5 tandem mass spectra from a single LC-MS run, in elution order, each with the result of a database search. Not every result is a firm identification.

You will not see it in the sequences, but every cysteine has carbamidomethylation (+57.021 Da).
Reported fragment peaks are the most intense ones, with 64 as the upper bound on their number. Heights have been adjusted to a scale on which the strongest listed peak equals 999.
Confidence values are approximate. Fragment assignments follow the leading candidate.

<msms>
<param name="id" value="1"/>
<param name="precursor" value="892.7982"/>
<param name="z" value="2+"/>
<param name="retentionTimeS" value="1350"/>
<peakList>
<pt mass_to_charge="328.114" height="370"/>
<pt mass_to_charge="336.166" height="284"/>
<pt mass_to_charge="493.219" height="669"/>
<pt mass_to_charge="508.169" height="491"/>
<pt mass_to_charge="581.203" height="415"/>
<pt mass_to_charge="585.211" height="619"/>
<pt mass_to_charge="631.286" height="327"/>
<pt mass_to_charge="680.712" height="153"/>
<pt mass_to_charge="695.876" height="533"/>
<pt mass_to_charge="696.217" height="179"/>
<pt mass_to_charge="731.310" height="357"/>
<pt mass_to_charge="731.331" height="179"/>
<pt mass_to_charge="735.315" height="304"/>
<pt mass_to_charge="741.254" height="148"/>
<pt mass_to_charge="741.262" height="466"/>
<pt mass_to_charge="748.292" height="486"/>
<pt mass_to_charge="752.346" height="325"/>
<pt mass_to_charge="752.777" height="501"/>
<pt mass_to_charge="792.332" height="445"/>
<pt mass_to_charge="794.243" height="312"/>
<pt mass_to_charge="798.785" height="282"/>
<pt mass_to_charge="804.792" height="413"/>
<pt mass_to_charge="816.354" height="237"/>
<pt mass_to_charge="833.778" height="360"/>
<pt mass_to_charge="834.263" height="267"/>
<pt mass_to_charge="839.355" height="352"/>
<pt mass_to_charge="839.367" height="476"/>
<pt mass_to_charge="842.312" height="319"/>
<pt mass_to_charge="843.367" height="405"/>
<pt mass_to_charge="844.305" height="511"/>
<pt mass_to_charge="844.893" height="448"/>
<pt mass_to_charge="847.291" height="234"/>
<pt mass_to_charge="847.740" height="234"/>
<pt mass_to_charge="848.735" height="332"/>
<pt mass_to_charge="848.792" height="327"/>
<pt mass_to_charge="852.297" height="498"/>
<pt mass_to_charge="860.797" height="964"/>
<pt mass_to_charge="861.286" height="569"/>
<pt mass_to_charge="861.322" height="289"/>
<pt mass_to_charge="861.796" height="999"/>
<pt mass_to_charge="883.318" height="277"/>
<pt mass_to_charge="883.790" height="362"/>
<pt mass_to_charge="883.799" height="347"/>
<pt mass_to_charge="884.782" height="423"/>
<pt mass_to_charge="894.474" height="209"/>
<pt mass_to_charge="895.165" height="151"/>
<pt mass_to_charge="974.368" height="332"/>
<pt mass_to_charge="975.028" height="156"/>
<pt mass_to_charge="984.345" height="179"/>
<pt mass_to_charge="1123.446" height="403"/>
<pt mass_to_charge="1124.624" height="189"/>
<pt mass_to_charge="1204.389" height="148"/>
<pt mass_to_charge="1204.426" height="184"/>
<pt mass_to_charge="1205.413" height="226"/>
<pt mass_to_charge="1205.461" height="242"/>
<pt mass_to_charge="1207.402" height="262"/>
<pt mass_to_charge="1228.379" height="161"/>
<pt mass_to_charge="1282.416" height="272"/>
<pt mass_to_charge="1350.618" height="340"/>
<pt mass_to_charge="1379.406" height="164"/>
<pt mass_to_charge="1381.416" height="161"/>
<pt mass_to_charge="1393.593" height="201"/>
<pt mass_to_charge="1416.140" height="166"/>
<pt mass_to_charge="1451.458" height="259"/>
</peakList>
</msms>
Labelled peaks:
493.22,y(4)
696.22,b(5)
731.33,y(6)
883.80,parent-H2O^2+
974.37,y(7)
1204.43,y(9)
1379.41,b(10)
Candidates:
1. (ac)-M(ox)DFEDDY(ph)THSACR (confidence 0.90)
Elemental formula: C69H98N19O31PS2; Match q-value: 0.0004; Protein: DBIRD complex subunit ZNF326 (ZNF326, Q5BKZ1)

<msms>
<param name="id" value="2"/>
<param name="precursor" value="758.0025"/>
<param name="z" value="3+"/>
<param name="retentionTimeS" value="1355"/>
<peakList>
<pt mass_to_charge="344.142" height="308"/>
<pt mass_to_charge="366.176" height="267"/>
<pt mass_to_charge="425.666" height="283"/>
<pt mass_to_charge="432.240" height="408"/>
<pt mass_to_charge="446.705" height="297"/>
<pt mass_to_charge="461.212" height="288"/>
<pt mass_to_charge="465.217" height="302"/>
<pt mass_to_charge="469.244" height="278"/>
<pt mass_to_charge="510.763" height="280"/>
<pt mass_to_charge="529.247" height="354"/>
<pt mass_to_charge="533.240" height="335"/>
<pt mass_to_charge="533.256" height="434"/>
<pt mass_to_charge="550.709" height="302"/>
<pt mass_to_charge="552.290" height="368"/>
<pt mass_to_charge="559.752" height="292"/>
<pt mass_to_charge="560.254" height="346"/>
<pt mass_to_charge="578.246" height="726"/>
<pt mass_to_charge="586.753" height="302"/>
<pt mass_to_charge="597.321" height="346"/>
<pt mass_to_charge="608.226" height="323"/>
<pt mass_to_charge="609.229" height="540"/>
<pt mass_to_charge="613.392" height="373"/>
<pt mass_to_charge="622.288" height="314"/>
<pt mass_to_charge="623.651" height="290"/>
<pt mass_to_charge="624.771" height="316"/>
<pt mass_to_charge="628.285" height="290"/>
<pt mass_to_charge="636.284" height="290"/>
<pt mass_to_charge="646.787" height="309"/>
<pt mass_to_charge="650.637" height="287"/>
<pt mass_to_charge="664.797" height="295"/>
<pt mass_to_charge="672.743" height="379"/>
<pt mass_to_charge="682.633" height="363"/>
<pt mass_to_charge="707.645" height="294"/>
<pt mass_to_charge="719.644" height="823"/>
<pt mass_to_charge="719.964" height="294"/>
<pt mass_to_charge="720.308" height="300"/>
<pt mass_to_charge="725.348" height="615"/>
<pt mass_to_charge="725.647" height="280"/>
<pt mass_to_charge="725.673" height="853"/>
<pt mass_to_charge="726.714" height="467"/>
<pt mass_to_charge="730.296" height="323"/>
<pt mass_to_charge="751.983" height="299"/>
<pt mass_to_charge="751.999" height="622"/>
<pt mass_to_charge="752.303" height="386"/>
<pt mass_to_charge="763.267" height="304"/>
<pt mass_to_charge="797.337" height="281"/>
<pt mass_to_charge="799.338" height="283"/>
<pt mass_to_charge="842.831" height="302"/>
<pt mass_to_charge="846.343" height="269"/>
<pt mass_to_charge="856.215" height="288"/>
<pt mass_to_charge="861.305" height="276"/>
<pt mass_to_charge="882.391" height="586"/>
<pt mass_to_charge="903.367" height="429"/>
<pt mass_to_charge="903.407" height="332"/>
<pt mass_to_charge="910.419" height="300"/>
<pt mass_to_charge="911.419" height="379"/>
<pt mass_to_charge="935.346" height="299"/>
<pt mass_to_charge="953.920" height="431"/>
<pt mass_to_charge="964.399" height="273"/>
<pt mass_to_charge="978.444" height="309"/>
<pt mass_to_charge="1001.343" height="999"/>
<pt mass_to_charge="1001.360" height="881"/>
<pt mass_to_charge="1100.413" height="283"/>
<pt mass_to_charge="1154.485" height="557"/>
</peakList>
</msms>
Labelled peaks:
366.18,b(3)
432.24,y(4)
469.24,b(9)^2+
510.76,b(10)-H3PO4^2+
559.75,b(10)^2+
560.25,b(10)^2+ 13C
725.35,parent-H3PO4^3+
752.00,parent-H2O^3+
953.92,y(17)^2+
964.40,b(17)^2+
1154.49,y(10)
Candidates:
1. VEHGSGLTRT(ph)PSS(ph)EEISPTK (confidence 0.55)
2. VEHGSGLTRT(ph)PSSEEIS(ph)PTK (confidence 0.10)
3. VEHGSGLTRT(ph)PS(ph)SEEISPTK (confidence 0.10)
4. VEHGS(ph)GLTRTPSS(ph)EEISPTK (confidence 0.05)
Positional isomers that this scan does not fully resolve.
Protein: RalA-binding protein 1 (RALBP1, Q15311)

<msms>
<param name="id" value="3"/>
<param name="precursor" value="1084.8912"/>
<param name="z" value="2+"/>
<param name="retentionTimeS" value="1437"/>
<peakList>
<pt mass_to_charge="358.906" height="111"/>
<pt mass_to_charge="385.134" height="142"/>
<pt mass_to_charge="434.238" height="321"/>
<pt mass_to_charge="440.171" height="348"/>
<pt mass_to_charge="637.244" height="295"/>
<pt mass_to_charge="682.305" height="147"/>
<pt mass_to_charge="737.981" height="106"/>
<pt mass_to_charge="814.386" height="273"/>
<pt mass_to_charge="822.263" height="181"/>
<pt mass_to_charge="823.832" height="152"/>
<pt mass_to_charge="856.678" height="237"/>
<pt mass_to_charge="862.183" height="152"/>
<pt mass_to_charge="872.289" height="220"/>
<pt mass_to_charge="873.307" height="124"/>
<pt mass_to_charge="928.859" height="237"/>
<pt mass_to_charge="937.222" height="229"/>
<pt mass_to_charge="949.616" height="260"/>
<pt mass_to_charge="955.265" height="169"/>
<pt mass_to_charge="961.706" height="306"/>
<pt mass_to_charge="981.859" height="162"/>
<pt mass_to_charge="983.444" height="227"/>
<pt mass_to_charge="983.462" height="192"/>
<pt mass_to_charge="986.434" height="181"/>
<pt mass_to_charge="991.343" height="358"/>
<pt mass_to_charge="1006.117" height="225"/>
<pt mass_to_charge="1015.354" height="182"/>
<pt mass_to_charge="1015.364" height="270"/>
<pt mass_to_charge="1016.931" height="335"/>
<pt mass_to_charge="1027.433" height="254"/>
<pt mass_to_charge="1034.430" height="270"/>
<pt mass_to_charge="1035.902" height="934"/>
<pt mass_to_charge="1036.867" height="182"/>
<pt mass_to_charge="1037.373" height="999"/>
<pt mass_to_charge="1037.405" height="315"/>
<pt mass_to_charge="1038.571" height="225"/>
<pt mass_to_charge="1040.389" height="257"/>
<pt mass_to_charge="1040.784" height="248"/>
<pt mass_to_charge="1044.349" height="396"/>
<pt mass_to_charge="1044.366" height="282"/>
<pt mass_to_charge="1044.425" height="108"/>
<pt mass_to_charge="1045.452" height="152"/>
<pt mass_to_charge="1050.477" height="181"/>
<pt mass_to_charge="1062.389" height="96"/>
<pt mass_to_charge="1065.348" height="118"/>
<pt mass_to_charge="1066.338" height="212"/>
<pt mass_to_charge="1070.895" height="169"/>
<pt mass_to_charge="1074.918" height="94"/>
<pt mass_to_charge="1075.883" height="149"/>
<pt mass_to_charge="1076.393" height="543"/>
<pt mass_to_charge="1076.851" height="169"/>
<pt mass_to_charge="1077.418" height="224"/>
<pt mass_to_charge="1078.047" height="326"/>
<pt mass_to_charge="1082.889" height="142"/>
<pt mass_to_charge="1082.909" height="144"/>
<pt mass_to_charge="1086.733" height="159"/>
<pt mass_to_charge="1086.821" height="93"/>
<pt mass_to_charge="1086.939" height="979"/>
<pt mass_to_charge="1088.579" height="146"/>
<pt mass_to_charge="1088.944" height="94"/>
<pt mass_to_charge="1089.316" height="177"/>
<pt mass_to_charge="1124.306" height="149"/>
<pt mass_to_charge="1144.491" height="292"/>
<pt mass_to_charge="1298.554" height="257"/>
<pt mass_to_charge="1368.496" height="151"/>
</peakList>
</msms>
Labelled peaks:
385.13,b(3)
872.29,b(8)
1027.43,y(9)-H3PO4
1035.90,parent-H3PO4^2+
1044.35,b(10)
1075.88,parent-H2O^2+
1076.39,parent-NH3^2+
Candidates:
1. HSCSPMGDGDPEAMEES(ph)PR (confidence 0.45)
2. HSCS(ph)PMGDGDPEAMEESPR (confidence 0.15)
Positional isomers that this scan does not fully resolve.

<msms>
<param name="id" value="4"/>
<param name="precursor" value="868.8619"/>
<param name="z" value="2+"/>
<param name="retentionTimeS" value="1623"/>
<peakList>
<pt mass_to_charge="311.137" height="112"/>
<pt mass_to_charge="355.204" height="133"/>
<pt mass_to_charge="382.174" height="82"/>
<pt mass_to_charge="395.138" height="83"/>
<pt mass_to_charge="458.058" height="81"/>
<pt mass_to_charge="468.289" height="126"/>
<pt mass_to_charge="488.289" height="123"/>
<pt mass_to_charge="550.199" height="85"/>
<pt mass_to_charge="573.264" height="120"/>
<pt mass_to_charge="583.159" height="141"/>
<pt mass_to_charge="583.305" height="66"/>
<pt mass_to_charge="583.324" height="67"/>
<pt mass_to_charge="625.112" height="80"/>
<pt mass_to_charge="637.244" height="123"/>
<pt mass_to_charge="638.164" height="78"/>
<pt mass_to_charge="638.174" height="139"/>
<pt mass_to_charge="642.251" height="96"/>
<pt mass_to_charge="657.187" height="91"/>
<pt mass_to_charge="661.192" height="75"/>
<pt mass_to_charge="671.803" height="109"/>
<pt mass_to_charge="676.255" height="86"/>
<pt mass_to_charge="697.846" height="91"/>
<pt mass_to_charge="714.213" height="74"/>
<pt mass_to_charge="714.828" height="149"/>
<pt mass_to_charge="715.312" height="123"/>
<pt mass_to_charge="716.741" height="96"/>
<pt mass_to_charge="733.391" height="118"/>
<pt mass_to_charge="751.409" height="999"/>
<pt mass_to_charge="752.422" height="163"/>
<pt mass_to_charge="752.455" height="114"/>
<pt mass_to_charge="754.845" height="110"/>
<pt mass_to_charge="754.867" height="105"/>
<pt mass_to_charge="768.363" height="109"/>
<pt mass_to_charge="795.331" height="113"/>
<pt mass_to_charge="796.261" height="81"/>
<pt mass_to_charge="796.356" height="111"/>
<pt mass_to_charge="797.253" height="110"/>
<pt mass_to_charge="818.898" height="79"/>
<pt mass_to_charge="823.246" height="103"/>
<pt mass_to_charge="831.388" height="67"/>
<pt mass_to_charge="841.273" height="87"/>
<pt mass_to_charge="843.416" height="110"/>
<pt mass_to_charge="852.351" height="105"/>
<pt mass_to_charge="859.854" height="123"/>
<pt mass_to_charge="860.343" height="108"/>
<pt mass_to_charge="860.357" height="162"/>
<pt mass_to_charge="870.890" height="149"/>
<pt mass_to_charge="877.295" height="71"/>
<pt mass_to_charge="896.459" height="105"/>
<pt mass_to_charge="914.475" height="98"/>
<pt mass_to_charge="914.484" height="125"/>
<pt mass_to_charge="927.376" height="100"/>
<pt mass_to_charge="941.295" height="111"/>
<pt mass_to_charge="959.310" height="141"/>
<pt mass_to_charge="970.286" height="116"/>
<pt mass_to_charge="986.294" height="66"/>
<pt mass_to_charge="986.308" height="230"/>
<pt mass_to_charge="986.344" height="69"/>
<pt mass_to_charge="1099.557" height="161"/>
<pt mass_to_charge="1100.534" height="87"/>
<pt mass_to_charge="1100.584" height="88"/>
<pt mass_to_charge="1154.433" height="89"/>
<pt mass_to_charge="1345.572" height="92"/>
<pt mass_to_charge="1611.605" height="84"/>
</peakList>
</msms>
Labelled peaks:
355.20,y(3)
395.14,b(3)
468.29,y(4)
583.32,y(5)
638.16,b(4)
671.80,y(11)^2+
715.31,y(12)^2+
733.39,y(7)-H2O
751.41,y(7)
795.33,y(13)^2+
823.25,b(6)
859.85,parent-H2O^2+
860.34,parent-NH3^2+
860.36,parent-H2O^2+ 13C
896.46,y(8)-H2O
914.48,y(8)
986.31,b(7)
1099.56,y(10)
Candidates:
1. FCSY(ph)GQYPADLAHK (confidence 0.99)
Elemental formula: C75H106N19O25PS; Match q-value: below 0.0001; Protein: Adenomatous polyposis coli protein (APC, P25054)

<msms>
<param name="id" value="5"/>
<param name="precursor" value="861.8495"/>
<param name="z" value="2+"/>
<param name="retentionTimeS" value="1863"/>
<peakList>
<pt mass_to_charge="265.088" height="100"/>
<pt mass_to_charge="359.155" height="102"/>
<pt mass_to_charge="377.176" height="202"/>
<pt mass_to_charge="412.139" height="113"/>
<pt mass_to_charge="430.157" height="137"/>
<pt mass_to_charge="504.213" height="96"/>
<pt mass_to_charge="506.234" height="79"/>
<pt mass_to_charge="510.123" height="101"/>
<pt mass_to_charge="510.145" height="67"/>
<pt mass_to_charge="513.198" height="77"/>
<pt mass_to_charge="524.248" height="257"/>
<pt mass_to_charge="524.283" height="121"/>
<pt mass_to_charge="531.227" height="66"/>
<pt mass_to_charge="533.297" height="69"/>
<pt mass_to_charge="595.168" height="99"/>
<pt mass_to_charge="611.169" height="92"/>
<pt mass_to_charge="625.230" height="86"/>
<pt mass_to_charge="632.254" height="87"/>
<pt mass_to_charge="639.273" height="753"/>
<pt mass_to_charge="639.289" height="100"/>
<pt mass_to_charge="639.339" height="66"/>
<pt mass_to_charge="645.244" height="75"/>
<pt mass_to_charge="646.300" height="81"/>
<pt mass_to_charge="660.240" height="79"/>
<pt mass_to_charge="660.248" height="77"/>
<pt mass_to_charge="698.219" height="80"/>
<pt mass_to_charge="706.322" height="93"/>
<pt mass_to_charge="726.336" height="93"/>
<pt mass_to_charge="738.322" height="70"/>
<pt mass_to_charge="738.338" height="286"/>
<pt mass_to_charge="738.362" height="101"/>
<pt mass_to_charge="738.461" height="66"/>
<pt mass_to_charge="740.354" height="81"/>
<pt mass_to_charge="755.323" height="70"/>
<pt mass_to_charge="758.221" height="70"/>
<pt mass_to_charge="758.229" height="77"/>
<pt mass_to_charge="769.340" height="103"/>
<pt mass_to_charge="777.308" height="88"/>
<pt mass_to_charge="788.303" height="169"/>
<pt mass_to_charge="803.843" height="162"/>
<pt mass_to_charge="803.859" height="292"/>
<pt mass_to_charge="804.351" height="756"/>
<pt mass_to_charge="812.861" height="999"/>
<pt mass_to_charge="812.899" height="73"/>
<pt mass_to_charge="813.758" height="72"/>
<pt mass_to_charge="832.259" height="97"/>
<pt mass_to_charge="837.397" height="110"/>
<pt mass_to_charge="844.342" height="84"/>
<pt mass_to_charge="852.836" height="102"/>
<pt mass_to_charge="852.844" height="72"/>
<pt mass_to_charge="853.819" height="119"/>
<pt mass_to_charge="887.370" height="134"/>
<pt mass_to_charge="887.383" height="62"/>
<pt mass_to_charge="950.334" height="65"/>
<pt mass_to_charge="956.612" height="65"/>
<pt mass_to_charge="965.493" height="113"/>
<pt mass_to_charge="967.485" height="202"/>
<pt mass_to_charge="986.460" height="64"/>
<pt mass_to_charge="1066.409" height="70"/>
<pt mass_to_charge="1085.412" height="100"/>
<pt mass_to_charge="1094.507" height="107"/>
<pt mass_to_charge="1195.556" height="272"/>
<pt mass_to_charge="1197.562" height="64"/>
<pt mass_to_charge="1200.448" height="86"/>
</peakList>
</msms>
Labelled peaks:
359.16,TEQ internal
377.18,y(3)
430.16,b(5)-H3PO4
506.23,y(4)-H2O
510.12,b(5)-H2O
524.25,y(4)
611.17,b(6)-H2O
639.27,y(5)
660.25,b(7)-H3PO4
738.34,y(6)
758.22,b(7)
769.34,y(14)-H3PO4^2+
788.30,b(8)-H3PO4
812.86,parent-H3PO4^2+
837.40,y(7)
852.84,parent-H2O^2+
887.37,b(9)-H3PO4
1066.41,b(10)-H2O
1094.51,y(9)
1195.56,y(10)
Candidates:
1. SSGS(ph)ETEQVVDFSDR (confidence 0.40)
2. SS(ph)GSETEQVVDFSDR (confidence 0.35)
3. S(ph)SGSETEQVVDFSDR (confidence 0.20)
Positional isomers that this scan does not fully resolve.
Protein: Histone acetyltransferase KAT7 (KAT7, O95251)

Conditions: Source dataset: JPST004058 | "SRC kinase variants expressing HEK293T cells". Sample from Homo sapiens. Experimental condition: strain: HEK293T; material: cell lysate; extract: TiO2 phosphopeptide enrichment. The protease here was trypsin.